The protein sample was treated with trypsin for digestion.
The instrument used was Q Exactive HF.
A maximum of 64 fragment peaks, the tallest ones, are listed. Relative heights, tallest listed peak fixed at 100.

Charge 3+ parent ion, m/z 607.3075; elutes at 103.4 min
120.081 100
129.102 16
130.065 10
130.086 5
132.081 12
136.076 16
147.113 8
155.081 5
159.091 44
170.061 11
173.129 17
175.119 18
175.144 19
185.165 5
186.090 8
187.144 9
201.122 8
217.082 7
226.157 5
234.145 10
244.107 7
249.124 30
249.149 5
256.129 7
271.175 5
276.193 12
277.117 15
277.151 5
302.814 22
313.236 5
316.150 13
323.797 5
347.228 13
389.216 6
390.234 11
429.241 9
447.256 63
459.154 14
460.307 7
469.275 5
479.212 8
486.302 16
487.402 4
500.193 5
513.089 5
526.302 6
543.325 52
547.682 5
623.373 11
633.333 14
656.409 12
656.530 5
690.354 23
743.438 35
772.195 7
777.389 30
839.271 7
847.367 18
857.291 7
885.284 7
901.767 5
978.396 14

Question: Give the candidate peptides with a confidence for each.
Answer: KPYPDMDMVSIGPTIR
Probability correct: 99%

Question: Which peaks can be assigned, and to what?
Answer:
imm(Y) 136.076
y1 175.119
b2 226.157
internal GPT 256.129
y2-NH3 271.175
b3 389.216
internal PDMD 459.154
y4-NH3 469.275
y4 486.302
y5-NH3 526.302
y5 543.325
y6 656.409
y7 743.438
b7 847.367
b8 978.396

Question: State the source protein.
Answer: Cytosol non-specific dipeptidase (pepD, B4EUU6, Proteus mirabilis), residues 439 to 454.

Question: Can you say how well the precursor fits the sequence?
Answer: The expected m/z is 607.3076, making the error -0.1 ppm.

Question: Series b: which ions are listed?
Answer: b2, b3, b7 and b8.